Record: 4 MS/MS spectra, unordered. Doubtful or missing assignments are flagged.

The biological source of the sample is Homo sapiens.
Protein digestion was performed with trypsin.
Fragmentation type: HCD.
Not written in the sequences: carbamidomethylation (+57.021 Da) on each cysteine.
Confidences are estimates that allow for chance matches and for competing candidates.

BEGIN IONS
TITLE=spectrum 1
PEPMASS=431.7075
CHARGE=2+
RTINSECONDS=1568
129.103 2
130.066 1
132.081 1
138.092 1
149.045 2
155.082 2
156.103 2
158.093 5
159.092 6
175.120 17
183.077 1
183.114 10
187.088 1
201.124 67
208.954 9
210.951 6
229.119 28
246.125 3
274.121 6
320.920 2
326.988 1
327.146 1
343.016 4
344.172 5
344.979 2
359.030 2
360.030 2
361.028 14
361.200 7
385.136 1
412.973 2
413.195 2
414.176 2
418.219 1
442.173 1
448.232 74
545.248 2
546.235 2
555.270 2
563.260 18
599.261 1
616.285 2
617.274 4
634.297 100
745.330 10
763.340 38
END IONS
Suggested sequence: VEADSWR
Estimated confidence: 0.99
Precursor error: +2.7 ppm
Intensity explained: 83%
Bond coverage: 6 of 6
Order taken from the database: none
Fragment assignments: 175.12 [y1], 361.20 [y2], 448.23 [y3], 563.26 [y4], 634.30 [y5], 763.34 [y6], 229.12 [b2], 158.09 [y1-NH3], 344.17 [y2-NH3], 545.25 [y4-H2O], 546.24 [y4-NH3], 616.29 [y5-H2O], 617.27 [y5-NH3], 745.33 [y6-H2O], 201.12 [a2], 246.13 [int SW-CO], 274.12 [int SW], 159.09 [imm W]

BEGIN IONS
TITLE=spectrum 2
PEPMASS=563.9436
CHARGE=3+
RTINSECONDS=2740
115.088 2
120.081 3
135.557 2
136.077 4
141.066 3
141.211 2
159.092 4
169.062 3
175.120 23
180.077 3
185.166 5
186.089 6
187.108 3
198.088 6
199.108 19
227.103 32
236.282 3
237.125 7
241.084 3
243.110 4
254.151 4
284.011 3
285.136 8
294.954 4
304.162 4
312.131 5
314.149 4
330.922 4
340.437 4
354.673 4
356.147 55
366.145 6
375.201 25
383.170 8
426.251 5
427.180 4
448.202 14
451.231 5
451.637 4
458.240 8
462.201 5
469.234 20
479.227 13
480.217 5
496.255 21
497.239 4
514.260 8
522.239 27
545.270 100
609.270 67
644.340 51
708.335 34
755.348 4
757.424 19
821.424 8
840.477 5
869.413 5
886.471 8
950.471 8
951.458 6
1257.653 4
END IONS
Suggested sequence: ANQSIPEELVSM(+15.99)AER
Estimated confidence: 0.99
Precursor error: +3.0 ppm
Intensity explained: 71%
Bond coverage: 11 of 14
Order taken from the database: A1-N2, S4-I5, P6-E7
Fragment assignments: 175.12 [y1], 304.16 [y2], 375.20 [y3], 522.24 [y4], 609.27 [y5], 708.34 [y6], 354.67 [y6²⁺], 821.42 [y7], 950.47 [y8], 186.09 [b2], 314.15 [b3], 514.26 [b5], 869.41 [b8], 458.24 [y4-CH4SO], 545.27 [y5-CH4SO], 644.34 [y6-CH4SO], 757.42 [y7-CH4SO], 886.47 [y8-CH4SO], 169.06 [b2-NH3], 383.17 [b4-H2O], 496.26 [b5-H2O], 497.24 [b5-NH3], 356.15 [int PEE], 469.23 [int IPEE]

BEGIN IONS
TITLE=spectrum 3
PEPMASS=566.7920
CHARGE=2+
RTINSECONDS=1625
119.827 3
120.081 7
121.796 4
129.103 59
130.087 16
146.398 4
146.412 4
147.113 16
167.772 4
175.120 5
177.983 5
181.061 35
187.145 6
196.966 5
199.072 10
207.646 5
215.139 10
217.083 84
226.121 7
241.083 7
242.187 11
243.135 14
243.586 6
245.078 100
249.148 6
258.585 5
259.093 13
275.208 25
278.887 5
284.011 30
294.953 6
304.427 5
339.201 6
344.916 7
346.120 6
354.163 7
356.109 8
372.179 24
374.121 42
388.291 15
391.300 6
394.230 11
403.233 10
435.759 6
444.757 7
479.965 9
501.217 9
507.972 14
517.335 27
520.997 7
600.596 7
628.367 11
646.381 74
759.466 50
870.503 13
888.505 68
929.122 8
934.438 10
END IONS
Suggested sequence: DEELEEIKK
Estimated confidence: 0.50
Other possibilities: DEQ(+0.98)IEELKK (0.40)
Fragment assignments (top candidate): 147.11 [y1], 275.21 [y2], 388.29 [y3], 517.34 [y4], 646.38 [y5], 759.47 [y6], 888.51 [y7], 444.76 [y7²⁺], 245.08 [b2], 374.12 [b3], 129.10 [y1-H2O], 130.09 [y1-NH3], 628.37 [y5-H2O], 870.50 [y7-H2O], 356.11 [b3-H2O], 217.08 [a2], 215.14 [int EL-CO], 241.08 [int EE-H2O], 242.19 [int IK], 243.14 [int EL], 259.09 [int EE], 372.18 [int EEL]

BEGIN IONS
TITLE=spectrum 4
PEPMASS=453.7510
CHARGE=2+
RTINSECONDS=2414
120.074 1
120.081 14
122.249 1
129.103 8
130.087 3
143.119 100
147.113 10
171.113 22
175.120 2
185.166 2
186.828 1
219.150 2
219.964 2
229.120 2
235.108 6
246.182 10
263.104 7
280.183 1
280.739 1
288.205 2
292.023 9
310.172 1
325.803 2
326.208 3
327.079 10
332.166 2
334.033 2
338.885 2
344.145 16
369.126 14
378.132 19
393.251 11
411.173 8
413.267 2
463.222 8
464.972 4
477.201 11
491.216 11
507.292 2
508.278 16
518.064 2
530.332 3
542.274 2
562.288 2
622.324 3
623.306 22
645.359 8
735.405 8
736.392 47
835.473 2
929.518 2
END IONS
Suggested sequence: AVIDN(+0.98)FVK
Estimated confidence: 0.99
Precursor error: +1.8 ppm
Intensity explained: 74%
Bond coverage: 6 of 7
Order taken from the database: A1-V2
Fragment assignments: 147.11 [y1], 246.18 [y2], 393.25 [y3], 508.28 [y4], 623.31 [y5], 736.39 [y6], 171.11 [b2], 129.10 [y1-H2O], 130.09 [y1-NH3], 143.12 [a2], 229.12 [int ID], 235.11 [int N(+0.98)F-CO], 263.10 [int N(+0.98)F], 344.15 [int IDN(+0.98)], 378.13 [int DN(+0.98)F], 477.20 [int DN(+0.98)FV], 491.22 [int IDN(+0.98)F], 120.08 [imm F]